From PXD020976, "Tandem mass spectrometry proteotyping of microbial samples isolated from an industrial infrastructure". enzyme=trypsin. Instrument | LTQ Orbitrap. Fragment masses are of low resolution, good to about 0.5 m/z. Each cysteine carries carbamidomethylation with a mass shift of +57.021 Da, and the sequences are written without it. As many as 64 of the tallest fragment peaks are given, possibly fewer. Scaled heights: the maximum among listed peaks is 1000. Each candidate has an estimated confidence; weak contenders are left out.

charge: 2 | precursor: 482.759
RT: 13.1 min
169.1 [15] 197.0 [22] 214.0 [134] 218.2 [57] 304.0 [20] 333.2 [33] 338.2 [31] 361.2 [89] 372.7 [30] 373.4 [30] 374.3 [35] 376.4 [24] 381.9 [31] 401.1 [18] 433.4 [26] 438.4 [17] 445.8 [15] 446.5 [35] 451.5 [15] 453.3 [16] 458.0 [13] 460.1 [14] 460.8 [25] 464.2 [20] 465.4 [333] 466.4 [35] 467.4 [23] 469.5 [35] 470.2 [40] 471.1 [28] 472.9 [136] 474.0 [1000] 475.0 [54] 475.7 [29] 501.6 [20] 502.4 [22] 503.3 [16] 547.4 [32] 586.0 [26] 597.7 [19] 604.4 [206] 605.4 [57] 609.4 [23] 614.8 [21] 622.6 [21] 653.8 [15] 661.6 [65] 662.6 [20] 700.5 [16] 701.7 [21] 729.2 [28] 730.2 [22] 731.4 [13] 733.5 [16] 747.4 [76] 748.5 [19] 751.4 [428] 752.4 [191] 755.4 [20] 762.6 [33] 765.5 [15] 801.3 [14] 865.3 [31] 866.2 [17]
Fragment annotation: 197.0 (b2-17) | 214.0 (b2) | 218.2 (y2) | 361.2 (b3) | 474.0 (precursor-18^2+) | 502.4 (b5-17) | 547.4 (y5) | 604.4 (y6) | 605.4 (y6 M+1) | 729.2 (b7-18) | 747.4 (b7) | 748.5 (b7 M+1) | 751.4 (y7) | 752.4 (y7 M+1)
Interpretation: VNFGTIDAK
ID confidence: 99%
Mods: none
Calculated mass: 963.5025 Da
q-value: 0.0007
Protein match: Protein disulfide-isomerase (LEL_03524, A0A162KUP8)
Protein positions: 281-289
Measured neutral mass: 963.503 Da